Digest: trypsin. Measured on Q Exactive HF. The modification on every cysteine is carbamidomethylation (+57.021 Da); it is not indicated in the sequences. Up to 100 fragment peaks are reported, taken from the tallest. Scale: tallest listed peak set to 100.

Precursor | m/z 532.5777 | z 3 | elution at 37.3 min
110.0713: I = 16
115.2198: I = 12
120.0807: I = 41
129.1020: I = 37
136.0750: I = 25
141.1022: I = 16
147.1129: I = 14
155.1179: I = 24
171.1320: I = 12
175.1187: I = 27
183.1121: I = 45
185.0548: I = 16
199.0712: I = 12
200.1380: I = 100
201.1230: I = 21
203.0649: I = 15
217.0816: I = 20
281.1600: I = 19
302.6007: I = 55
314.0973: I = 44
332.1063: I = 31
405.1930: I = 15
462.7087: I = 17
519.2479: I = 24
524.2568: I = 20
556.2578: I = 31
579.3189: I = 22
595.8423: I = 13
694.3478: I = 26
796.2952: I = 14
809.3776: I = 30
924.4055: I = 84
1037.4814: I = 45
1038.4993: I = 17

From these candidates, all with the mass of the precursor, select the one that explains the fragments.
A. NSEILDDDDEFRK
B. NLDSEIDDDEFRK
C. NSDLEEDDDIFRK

B, peptide NLDSEIDDDEFRK. b and y ions with a match: 7 for A, 9 for B and 3 for C.

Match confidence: almost certain
Assigned peaks:
* 147.11 = y(1)
* 579.32 = y(4)
* 694.35 = y(5)
* 809.38 = y(6)
* 405.19 = y(6)^2
* 924.41 = y(7)
* 462.71 = y(7)^2
* 1037.48 = y(8)
* 519.25 = y(8)^2
* 129.10 = y(1)-H2O
* 281.16 = y(4)-H2O^2
* 200.14 = a(2)
* 185.05 = int DS-H2O
* 199.07 = int SE-H2O
* 203.06 = int DS
* 217.08 = int SE
* 314.10 = int DSE-H2O
* 332.11 = int DSE
* 120.08 = immonium F